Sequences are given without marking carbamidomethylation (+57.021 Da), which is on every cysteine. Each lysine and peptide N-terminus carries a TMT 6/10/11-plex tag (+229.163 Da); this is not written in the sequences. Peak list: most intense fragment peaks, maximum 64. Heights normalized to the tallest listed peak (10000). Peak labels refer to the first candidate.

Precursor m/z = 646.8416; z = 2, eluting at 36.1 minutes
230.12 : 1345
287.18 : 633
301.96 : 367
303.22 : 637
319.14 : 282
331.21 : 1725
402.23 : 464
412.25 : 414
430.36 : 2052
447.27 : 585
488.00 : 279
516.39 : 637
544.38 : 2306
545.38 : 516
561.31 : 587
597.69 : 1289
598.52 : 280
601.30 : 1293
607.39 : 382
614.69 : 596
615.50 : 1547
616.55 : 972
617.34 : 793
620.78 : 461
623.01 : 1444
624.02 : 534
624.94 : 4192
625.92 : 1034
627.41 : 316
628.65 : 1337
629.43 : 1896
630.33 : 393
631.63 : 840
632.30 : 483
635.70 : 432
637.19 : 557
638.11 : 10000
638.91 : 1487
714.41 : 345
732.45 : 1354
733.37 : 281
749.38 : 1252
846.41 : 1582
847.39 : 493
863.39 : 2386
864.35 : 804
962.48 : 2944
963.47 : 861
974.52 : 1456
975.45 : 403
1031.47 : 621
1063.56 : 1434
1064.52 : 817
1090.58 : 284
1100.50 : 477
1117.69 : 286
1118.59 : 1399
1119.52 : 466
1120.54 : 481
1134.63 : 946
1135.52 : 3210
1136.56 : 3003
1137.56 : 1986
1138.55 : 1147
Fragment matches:
m/z 319.14: y(3)
m/z 447.27: y(4)
m/z 561.31: y(5)
m/z 749.38: y(7)
m/z 863.39: y(8)
m/z 962.48: y(9)
m/z 331.21: b(1)
m/z 430.36: b(2)
m/z 544.38: b(3)
m/z 732.45: b(5)
m/z 974.52: b(7)
m/z 1031.47: b(8)
m/z 1118.59: b(9)
m/z 412.25: b(2)-H2O
m/z 627.41: b(4)-H2O
m/z 714.41: b(5)-H2O
m/z 1100.50: b(9)-H2O
m/z 303.22: a(1)
m/z 402.23: a(2)
m/z 516.39: a(3)
m/z 1090.58: a(9)
m/z 846.41: b(6) or y(8)-NH3
m/z 638.11: prec-H2O++
m/z 545.38: b(3) isotope
m/z 733.37: b(5) isotope
m/z 864.35: y(8) isotope
m/z 963.47: y(9) isotope
m/z 975.45: b(7) isotope
m/z 1119.52: b(9) isotope
Top candidate: TVNTSNQGSR (0.99)
Modifications: only the fixed ones
Elemental formula: C48[13C]4H90N17[15N]O20
Mass error: +0.2 ppm
Matched intensity: 49%
Termini: one end was not made by the enzyme

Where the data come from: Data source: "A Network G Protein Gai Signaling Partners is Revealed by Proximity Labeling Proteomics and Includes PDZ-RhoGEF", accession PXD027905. Species sampled: Homo sapiens. Proteolytic enzyme: trypsin. Instrument: Orbitrap Fusion (fragmentation by CID). Low-resolution MS/MS; allow 0.5 m/z on fragment masses.